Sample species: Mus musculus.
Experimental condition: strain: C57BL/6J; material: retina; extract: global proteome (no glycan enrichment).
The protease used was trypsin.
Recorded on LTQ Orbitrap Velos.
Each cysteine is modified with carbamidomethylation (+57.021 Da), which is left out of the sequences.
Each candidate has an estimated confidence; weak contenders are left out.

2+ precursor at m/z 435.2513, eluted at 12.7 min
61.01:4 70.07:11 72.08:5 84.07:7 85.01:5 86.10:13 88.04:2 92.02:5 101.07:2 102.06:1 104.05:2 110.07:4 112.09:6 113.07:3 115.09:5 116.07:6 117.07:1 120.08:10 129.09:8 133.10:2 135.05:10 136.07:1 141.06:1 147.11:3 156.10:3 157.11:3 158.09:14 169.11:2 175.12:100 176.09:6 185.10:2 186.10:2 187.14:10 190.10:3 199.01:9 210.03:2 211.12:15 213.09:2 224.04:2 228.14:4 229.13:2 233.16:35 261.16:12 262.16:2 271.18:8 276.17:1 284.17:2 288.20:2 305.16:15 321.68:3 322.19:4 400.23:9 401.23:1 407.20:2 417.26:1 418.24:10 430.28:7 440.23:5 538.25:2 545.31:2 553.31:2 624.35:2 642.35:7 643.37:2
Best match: ARPDLAAR - 0.99
PTMs: none
Precursor error: +0.2 ppm
Backbone bonds with an ion: 6 of 7
Protein: Retinal guanylyl cyclase 1 (Gucy2e, P52785)
Location: 74-81
Taxon: Mus musculus
Stretches of unproven order: A1-R2
Labelled peaks:
y1	175.12
y4	430.28
y5	545.31
y6	642.35
y6(2+)	321.68
b2	228.14
b4	440.23
b5	553.31
b6	624.35
y1-18	157.11
y1-17	158.09
y2-17	229.13
b2-17	211.12
internal-PD	213.09
imm P	70.07
imm L/I	86.10
imm D	88.04
imm R-17	112.09